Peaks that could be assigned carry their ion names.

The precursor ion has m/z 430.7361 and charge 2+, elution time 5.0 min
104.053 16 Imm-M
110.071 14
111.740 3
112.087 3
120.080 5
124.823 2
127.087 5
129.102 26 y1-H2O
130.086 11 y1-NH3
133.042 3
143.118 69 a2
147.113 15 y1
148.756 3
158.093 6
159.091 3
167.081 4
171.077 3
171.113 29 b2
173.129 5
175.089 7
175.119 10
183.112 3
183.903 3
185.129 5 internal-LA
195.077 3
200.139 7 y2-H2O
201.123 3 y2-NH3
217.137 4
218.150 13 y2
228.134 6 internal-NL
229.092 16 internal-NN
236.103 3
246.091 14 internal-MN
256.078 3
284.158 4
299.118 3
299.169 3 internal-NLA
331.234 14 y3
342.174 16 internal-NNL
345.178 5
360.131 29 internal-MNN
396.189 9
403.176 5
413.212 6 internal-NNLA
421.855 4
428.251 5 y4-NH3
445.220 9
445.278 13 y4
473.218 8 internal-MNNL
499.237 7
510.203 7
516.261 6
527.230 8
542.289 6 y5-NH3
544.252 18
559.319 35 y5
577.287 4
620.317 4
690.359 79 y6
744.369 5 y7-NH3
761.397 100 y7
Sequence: VAMNNLAK (0.99)
Elemental formula: C36H65N11O11S; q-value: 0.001

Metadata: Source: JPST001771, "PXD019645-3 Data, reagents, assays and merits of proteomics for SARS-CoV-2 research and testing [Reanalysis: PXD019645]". Conditions of this sample: material: cells. Digestion: trypsin. Spectrometer: Orbitrap Fusion Lumos.